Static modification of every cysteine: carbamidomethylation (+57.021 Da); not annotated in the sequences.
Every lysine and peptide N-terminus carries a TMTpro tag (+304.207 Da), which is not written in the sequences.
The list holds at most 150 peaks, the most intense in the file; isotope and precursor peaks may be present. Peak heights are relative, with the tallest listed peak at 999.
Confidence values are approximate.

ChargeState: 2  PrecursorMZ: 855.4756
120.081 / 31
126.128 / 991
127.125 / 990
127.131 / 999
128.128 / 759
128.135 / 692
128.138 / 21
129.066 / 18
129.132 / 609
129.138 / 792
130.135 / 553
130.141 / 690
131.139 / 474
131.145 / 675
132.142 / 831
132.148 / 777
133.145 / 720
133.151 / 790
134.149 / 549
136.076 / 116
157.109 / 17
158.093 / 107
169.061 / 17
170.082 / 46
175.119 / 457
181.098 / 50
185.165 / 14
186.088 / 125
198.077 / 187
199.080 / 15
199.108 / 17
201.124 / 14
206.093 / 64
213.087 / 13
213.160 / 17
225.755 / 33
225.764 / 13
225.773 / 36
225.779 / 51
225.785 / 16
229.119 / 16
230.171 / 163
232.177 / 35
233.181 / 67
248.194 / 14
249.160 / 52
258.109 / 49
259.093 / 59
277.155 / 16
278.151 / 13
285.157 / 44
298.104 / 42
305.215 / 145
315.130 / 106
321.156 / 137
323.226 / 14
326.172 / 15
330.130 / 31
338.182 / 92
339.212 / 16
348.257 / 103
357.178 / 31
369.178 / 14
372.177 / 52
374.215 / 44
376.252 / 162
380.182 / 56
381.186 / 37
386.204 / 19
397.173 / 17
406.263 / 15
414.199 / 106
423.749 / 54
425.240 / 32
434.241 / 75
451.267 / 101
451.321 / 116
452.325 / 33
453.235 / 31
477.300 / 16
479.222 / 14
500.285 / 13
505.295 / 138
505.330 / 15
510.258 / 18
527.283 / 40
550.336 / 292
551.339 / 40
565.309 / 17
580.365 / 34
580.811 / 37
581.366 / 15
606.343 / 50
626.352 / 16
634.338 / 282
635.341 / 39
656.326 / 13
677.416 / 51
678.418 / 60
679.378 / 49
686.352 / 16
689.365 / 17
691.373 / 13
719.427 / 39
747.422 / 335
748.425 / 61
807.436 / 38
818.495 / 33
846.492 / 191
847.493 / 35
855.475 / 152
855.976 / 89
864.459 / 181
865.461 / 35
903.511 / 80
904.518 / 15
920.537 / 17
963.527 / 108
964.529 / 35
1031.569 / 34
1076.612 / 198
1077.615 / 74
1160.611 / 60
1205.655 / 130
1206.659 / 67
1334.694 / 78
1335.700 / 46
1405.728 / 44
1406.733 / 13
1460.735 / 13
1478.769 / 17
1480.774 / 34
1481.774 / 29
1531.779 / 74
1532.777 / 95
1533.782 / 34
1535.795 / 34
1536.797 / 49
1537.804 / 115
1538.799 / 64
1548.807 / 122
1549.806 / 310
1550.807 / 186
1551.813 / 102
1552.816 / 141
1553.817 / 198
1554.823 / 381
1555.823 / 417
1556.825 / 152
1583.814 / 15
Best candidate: AEELVGQEVLYR (0.99)
Error: +2.7 ppm; Order not shown by the fragments: none
Peak labels:
126.128 → reporter ion
127.125 → reporter ion
127.131 → reporter ion
128.128 → reporter ion
128.135 → reporter ion
128.138 → reporter ion
129.132 → reporter ion
129.138 → reporter ion
130.135 → reporter ion
130.141 → reporter ion
131.139 → reporter ion
131.145 → reporter ion
132.142 → reporter ion
132.148 → reporter ion
133.145 → reporter ion
133.151 → reporter ion
134.149 → reporter ion
136.076 → Y immonium
157.109 → y1-H2O+
158.093 → y1-NH3+
175.119 → y1+
185.165 → internal LV-CO
186.088 → internal GQ
201.124 → internal EV-CO
213.160 → internal LV
229.119 → internal EV
249.160 → internal LY-CO
258.109 → internal QE
259.093 → internal EE
277.155 → internal LY
285.157 → internal VGQ
305.215 → intact tag
315.130 → internal GQE
321.156 → y2-NH3+
338.182 → y2+
348.257 → a1+
357.178 → internal QEV
372.177 → internal EEL
376.252 → b1+
414.199 → internal VGQE
434.241 → y3-NH3+
451.267 → y3+
477.300 → a2+
505.295 → b2+
550.336 → y4+
551.339 → y4+ iso1
606.343 → a3+
634.338 → b3+
635.341 → b3+ iso1
679.378 → y5+
719.427 → a4+
747.422 → b4+
748.425 → b4+ iso1
807.436 → y6+
818.495 → a5+
846.492 → b5+
847.493 → b5+ iso1
855.475 → p++
855.976 → p++ iso1
864.459 → y7+
865.461 → y7+ iso1
903.511 → b6+
904.518 → b6+ iso1
963.527 → y8+
964.529 → y8+ iso1
1031.569 → b7+
1076.612 → y9+
1077.615 → y9+ iso1
1160.611 → b8+
1205.655 → y10+
1206.659 → y10+ iso1
1334.694 → y11+
1335.700 → y11+ iso1

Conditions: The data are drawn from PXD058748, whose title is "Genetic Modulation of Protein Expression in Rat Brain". Sample species: Rattus norvegicus. Recorded for this sample: material: whole brain. Proteolysis was carried out with trypsin. Instrument: Orbitrap Fusion (fragmentation by HCD).